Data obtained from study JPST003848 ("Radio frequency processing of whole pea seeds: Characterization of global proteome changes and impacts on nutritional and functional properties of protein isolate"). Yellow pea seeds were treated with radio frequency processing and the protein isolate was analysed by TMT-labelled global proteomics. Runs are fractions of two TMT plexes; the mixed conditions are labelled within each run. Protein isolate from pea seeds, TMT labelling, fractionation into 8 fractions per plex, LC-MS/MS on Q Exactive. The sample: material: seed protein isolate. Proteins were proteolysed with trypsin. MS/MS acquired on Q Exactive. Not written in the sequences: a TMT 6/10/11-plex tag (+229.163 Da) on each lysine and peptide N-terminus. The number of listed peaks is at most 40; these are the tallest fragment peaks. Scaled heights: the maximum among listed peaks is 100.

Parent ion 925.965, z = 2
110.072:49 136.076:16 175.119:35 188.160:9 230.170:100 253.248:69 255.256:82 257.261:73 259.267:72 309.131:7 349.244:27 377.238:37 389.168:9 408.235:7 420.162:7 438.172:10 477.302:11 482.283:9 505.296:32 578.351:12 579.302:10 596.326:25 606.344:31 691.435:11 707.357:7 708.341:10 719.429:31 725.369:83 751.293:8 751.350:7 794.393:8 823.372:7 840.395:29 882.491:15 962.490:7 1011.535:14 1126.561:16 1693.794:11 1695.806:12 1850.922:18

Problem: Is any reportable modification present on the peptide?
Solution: Yes. The peptide carries the following: deamidation on N7.

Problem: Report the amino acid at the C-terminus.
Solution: Arginine, symbol R.

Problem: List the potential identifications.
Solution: FQTLYEN[+0.9840]ENGHIR, near certain

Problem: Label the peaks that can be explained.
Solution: 175.119 (y1) | 482.283 (y4) | 596.326 (y5) | 725.369 (y6) | 840.395 (y7) | 377.238 (b1) | 505.296 (b2) | 606.344 (b3) | 719.429 (b4) | 882.491 (b5) | 1011.535 (b6) | 1126.561 (b7) | 408.235 (y3-NH3) | 579.302 (y5-NH3) | 707.357 (y6-H2O) | 708.341 (y6-NH3) | 823.372 (y7-NH3) | 349.244 (a1) | 477.302 (a2) | 578.351 (a3) | 691.435 (a4) | 1850.922 (precursor) | 309.131 (internal NGH) | 438.172 (internal ENGH) | 110.072 (imm. H) | 136.076 (imm. Y) | 230.170 (cleaved tag)

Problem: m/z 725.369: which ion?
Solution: At m/z 725.369 the ion is y6, which denotes the last 6 residues (ENGHIR), charge 1+.

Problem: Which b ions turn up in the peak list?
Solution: b1, b2, b3, b4, b5, b6 and b7.

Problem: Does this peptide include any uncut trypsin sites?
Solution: It has none.